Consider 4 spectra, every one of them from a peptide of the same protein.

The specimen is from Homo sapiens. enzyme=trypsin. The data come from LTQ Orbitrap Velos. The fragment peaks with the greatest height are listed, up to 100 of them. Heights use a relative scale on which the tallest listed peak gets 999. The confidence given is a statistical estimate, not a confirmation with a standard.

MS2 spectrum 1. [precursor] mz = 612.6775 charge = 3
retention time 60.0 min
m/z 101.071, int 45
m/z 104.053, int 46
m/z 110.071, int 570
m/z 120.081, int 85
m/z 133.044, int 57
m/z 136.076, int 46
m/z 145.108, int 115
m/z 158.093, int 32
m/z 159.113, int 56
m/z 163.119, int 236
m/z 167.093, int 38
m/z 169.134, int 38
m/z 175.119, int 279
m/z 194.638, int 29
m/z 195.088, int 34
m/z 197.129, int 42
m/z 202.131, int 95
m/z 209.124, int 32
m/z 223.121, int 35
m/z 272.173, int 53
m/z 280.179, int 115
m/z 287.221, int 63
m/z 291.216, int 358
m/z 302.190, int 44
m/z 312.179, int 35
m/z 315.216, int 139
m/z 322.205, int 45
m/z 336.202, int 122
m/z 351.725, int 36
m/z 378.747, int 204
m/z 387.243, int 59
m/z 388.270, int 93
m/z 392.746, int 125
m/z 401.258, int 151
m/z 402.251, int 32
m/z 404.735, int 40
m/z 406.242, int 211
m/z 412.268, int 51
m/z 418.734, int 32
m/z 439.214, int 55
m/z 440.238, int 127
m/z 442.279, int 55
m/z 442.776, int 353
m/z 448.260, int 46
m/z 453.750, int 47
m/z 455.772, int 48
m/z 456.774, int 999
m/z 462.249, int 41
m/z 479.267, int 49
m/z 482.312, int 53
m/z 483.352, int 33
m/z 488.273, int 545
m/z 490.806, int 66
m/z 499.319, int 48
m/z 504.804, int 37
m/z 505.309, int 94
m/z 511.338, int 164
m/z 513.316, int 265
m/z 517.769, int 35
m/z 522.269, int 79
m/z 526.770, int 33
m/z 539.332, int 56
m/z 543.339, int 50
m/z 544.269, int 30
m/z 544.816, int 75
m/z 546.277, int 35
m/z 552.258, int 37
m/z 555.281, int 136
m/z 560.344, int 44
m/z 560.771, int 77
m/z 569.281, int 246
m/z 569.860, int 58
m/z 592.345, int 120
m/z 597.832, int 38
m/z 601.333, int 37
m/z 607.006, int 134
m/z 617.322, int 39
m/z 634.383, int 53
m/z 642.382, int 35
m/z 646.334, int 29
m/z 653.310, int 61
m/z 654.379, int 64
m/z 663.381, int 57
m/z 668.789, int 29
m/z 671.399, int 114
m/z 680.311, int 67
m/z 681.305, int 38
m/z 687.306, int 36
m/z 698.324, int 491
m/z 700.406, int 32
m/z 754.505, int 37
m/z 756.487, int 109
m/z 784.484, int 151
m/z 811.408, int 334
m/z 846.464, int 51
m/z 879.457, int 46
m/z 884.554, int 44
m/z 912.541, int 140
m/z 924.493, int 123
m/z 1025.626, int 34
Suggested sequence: (itraq4)-LREQLQLLEEQHR
Match confidence: secure
Fragment assignments:
- 175.12: y1
- 312.18: y2
- 440.24: y3
- 569.28: y4
- 698.32: y5
- 811.41: y6
- 924.49: y7
- 543.34: b3
- 272.17: b3++
- 671.40: b4
- 336.20: b4++
- 784.48: b5
- 392.75: b5++
- 912.54: b6
- 456.77: b6++
- 1025.63: b7
- 513.32: b7++
- 569.86: b8++
- 634.38: b9++
- 158.09: y1-NH3
- 552.26: y4-NH3
- 680.31: y5-H2O
- 517.77: y8-H2O++
- 448.26: b6-NH3++
- 504.80: b7-NH3++
- 756.49: a5
- 607.01: parent-NH3+++
- 101.07: immonium Q
- 110.07: immonium H
- 145.11: cleaved tag

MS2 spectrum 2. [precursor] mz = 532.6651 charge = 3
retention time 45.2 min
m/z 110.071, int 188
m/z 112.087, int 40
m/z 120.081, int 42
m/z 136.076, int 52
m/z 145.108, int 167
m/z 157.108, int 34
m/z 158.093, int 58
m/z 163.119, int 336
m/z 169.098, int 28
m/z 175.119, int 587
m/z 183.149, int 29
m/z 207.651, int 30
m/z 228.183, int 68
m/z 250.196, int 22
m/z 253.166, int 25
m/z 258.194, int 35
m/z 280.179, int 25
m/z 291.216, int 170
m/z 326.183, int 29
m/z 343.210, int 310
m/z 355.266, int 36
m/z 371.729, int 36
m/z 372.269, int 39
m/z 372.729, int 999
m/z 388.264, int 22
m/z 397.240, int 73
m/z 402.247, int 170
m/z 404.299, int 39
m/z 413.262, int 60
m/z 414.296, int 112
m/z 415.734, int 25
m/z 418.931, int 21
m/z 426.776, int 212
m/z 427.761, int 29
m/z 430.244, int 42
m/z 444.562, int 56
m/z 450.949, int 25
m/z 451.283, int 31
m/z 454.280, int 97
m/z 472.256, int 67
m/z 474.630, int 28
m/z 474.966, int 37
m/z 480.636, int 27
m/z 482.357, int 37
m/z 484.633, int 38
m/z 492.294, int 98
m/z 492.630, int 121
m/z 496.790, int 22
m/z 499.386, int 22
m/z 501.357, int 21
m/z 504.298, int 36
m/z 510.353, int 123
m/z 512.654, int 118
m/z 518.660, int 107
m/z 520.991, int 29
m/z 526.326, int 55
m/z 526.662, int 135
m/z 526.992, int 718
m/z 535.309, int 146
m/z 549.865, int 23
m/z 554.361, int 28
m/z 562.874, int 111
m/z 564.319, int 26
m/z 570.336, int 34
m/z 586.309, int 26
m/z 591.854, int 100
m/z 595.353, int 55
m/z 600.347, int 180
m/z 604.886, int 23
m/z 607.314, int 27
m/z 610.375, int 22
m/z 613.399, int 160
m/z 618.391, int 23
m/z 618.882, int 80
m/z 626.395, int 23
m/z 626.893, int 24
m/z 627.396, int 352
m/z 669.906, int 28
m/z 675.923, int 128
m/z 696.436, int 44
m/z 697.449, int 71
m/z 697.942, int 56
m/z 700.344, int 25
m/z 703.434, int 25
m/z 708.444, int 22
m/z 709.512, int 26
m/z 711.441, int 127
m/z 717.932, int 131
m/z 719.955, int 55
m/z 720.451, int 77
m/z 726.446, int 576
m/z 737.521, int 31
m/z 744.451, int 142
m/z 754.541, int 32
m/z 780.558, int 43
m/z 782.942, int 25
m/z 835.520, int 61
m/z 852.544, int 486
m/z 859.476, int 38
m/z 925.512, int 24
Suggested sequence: (itraq4)-LRLPLDK(itraq4)EPAR
Match confidence: secure
Fragment assignments:
- 175.12: y1
- 343.21: y3
- 472.26: y4
- 744.45: y5
- 372.73: y5++
- 859.48: y6
- 430.24: y6++
- 535.31: y8++
- 591.85: y9++
- 669.91: y10++
- 258.19: b1
- 414.30: b2
- 207.65: b2++
- 737.52: b5
- 852.54: b6
- 426.78: b6++
- 562.87: b7++
- 627.40: b8++
- 675.92: b9++
- 711.44: b10++
- 157.11: y1-H2O
- 158.09: y1-NH3
- 326.18: y3-NH3
- 726.45: y5-H2O
- 510.35: b3-NH3
- 835.52: b6-NH3
- 554.36: b7-NH3++
- 618.39: b8-H2O++
- 618.88: b8-NH3++
- 499.39: a3
- 526.66: parent-H2O+++
- 526.99: parent-NH3+++
- 169.10: int PA
- 402.25: int K(itraq4)E
- 570.34: int K(itraq4)EPA
- 112.09: immonium R-NH3
- 145.11: cleaved tag

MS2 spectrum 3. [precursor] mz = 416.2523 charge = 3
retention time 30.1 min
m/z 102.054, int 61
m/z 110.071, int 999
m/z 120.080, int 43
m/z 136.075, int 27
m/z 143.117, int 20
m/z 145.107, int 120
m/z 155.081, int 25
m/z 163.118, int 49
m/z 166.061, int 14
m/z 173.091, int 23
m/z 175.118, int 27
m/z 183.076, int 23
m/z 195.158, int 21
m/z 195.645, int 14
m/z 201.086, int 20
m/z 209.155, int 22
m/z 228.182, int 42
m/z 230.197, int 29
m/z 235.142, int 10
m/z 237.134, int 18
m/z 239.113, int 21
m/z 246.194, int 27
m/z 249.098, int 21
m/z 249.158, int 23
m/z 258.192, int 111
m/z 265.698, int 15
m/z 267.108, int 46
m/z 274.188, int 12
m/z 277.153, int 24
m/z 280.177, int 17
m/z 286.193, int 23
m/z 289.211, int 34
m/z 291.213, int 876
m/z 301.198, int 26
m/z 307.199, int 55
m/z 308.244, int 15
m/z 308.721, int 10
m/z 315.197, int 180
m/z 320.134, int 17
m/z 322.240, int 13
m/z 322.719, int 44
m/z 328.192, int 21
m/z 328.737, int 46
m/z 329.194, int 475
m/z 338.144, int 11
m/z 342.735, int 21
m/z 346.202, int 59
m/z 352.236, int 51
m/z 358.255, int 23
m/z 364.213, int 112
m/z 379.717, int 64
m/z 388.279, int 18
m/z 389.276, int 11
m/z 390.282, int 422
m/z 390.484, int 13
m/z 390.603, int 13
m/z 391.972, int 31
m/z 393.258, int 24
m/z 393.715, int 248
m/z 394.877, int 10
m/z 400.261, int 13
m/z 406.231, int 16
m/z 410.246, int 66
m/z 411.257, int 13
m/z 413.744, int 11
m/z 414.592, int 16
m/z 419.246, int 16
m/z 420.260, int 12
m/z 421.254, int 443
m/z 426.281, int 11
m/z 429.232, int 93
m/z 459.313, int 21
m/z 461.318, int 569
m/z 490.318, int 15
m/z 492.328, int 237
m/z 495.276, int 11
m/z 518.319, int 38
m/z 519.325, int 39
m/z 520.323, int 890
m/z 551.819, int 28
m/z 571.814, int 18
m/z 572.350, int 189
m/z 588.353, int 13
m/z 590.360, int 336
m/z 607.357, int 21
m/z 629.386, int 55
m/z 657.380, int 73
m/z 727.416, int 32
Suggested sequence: (itraq4)-LYVHEAVK(itraq4)
Match confidence: secure
Fragment assignments:
- 291.21: y1
- 390.28: y2
- 195.65: y2++
- 461.32: y3
- 590.36: y4
- 727.42: y5
- 364.21: y5++
- 413.74: y6++
- 495.28: y7++
- 258.19: b1
- 421.25: b2
- 520.32: b3
- 657.38: b4
- 329.19: b4++
- 393.72: b5++
- 429.23: b6++
- 274.19: y1-NH3
- 572.35: y4-H2O
- 230.20: a1
- 393.26: a2
- 492.33: a3
- 629.39: a4
- 410.25: parent-H2O+++
- 173.09: int EA-CO
- 183.08: int EA-H2O
- 201.09: int EA
- 237.13: int VH
- 239.11: int HE-CO
- 249.10: int HE-H2O
- 267.11: int HE
- 320.13: int HEA-H2O
- 338.14: int HEA
- 102.05: immonium E
- 110.07: immonium H
- 136.08: immonium Y
- 145.11: cleaved tag

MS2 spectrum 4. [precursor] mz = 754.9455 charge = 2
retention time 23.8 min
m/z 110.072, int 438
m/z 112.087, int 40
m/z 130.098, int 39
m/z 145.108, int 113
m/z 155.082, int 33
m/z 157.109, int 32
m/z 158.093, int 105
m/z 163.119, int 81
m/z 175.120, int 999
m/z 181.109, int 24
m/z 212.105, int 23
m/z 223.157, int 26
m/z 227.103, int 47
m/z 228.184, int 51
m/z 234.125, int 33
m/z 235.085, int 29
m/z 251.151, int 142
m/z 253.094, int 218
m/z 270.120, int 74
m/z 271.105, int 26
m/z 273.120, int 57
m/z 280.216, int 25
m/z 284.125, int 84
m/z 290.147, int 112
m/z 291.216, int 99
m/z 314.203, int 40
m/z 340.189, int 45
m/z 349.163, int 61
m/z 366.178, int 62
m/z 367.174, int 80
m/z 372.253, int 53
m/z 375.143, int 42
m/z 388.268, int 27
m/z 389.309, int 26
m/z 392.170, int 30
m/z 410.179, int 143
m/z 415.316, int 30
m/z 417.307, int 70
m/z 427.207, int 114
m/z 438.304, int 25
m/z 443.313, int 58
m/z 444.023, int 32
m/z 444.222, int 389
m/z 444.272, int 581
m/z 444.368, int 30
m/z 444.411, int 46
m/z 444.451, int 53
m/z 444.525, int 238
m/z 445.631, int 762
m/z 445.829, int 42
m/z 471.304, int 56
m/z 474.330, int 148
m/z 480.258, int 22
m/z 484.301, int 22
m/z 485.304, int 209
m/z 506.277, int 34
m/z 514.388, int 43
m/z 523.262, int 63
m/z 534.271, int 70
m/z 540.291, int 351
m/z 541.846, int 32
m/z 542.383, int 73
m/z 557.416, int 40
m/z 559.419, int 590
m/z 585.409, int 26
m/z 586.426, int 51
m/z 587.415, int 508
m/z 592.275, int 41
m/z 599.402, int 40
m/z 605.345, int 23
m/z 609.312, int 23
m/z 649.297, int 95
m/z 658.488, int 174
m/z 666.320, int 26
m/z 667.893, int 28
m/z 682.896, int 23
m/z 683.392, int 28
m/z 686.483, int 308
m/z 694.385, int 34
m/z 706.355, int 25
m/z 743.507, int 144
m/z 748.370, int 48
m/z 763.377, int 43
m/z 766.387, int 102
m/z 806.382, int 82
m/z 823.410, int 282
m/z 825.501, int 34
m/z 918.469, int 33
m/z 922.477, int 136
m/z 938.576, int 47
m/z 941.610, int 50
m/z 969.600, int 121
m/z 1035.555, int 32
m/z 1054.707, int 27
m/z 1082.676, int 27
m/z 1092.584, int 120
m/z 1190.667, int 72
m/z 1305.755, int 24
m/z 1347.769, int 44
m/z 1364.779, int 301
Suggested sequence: (itraq4)-K(itraq4)GLVGPELHDR
Match confidence: secure
Fragment assignments:
- 175.12: y1
- 290.15: y2
- 427.21: y3
- 540.29: y4
- 766.39: y6
- 823.41: y7
- 922.48: y8
- 1035.56: y9
- 1092.58: y10
- 417.31: b1
- 474.33: b2
- 587.42: b3
- 686.48: b4
- 743.51: b5
- 372.25: b5++
- 969.60: b7
- 485.30: b7++
- 1082.68: b8
- 541.85: b8++
- 667.89: b10++
- 157.11: y1-H2O
- 158.09: y1-NH3
- 273.12: y2-NH3
- 410.18: y3-NH3
- 523.26: y4-NH3
- 748.37: y6-H2O
- 806.38: y7-NH3
- 389.31: a1
- 559.42: a3
- 658.49: a4
- 941.61: a7
- 155.08: int GP
- 223.16: int LH-CO
- 227.10: int PE
- 251.15: int LH
- 253.09: int HD
- 284.13: int GPE
- 340.19: int PEL
- 366.18: int LHD
- 592.28: int PELHD
- 110.07: immonium H
- 112.09: immonium R-NH3
- 145.11: cleaved tag

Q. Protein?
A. Plectin (PLEC, Q15149).